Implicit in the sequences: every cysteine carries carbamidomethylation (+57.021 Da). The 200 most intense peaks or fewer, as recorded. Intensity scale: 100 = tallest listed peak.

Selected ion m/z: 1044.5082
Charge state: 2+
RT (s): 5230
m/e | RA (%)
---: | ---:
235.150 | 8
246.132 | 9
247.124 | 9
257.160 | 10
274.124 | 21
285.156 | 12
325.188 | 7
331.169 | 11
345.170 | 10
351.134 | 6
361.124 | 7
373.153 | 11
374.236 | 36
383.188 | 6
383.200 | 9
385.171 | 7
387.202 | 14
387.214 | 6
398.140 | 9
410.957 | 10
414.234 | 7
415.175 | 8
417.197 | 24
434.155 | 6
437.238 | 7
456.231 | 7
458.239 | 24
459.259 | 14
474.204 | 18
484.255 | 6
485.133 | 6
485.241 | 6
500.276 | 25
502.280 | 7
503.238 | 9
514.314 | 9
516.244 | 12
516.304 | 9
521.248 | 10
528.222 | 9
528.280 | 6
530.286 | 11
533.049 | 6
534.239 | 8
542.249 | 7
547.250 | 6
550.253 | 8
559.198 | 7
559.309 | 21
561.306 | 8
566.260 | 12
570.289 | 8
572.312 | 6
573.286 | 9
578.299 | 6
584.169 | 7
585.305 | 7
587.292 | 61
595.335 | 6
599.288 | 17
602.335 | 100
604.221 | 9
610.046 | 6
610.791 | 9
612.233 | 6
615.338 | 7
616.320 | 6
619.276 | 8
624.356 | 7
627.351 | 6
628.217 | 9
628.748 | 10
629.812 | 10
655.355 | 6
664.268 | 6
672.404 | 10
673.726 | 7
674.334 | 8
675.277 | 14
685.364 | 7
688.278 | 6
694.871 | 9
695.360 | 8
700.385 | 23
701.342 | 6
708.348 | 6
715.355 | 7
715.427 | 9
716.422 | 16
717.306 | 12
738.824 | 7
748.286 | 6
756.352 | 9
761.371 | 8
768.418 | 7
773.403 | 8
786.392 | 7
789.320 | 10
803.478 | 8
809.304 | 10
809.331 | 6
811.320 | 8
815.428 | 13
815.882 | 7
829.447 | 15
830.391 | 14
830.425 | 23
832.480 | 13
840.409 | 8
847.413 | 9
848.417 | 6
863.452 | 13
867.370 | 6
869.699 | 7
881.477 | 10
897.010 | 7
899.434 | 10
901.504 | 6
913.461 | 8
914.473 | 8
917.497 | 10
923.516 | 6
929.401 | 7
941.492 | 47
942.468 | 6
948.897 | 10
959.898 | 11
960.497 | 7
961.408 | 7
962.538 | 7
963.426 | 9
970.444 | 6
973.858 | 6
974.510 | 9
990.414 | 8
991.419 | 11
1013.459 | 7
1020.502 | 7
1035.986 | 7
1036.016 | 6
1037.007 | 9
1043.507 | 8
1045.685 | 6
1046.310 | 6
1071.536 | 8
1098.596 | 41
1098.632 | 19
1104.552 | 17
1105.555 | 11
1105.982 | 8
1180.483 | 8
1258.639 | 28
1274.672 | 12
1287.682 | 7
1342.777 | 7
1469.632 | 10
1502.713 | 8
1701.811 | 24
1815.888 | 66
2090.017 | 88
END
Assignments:
374.24 y3
602.34 y5
715.43 y6
829.45 y7
1098.60 y10
1258.64 y11
629.81 y11^2+
815.88 y14^2+
1701.81 y15
274.12 b2
387.20 b3
458.24 b4
587.29 b5
830.39 b7
990.41 b8
257.16 y2-H2O
585.31 y5-NH3
899.43 y16-NH3^2+
1469.63 b13-NH3
246.13 a2
1035.99 precursor-NH3^2+
325.19 int NLP
373.15 int EGW
456.23 int NLPM
Matches:
- CLIAEGWCPTANLPMVQK [99%]
PTMs: only the fixed ones | Formula: C91H146N24O26S3 | Calculated monoisotopic mass: 2087.0002 Da | Error: +0.8 ppm | Matched intensity: 26% | Protein: V-type proton ATPase subunit a (vph1, O13742) | Location: 348-365 | Species: Schizosaccharomyces pombe | Measured neutral mass: 2087.002 Da | Order not fixed by the main ion series: C1-L2, G6-W7, P9-A11, P14-M15, V16-K18

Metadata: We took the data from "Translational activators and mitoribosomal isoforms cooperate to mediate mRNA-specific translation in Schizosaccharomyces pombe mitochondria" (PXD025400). Origin (species): Schizosaccharomyces pombe 927. Recorded for this sample: material: mitochondria; extract: anti-cMyc immunoprecipitate. Cleavage enzyme: trypsin. Data acquired on timsTOF Pro.